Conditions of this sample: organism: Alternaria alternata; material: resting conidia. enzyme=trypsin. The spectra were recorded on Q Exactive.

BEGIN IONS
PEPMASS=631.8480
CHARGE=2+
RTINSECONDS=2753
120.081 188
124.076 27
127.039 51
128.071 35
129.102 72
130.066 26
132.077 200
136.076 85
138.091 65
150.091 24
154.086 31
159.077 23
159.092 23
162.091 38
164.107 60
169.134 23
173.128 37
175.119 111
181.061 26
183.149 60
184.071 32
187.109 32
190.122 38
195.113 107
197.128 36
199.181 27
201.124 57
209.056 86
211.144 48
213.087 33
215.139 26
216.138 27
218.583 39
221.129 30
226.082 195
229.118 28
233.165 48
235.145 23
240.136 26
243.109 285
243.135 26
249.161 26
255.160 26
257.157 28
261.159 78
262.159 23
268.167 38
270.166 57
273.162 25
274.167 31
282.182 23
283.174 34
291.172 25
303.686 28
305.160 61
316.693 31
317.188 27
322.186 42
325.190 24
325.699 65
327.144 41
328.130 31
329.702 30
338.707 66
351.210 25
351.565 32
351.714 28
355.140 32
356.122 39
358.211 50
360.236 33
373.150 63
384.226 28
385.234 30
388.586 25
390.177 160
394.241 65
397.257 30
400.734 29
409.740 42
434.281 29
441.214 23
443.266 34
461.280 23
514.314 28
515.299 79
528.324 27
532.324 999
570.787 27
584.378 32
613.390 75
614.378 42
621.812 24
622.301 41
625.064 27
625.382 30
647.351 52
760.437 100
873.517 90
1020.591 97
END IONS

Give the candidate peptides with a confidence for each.
NQFILDPIFR
Est. probability: 99%
Alternative assignments: none in contention

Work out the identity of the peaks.
120.081 -> Imm-F, 175.119 -> y1, 183.149 -> internal PI-CO, 201.124 -> internal LD-CO, 211.144 -> internal PI, 213.087 -> internal DP, 226.082 -> b2-NH3, 229.118 -> internal LD, 233.165 -> internal FI-CO, 243.109 -> b2, 261.159 -> internal FI, 305.160 -> y2-NH3, 322.186 -> y2, 358.211 -> internal PIF, 373.150 -> b3-NH3, 390.177 -> b3, 514.314 -> y4-H2O, 515.299 -> y4-NH3, 532.324 -> y4, 647.351 -> y5, 760.437 -> y6, 873.517 -> y7, 1020.591 -> y8

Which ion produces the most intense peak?
What appears at m/z 532.324 is y4, namely the last 4 residues (PIFR), charge 1+.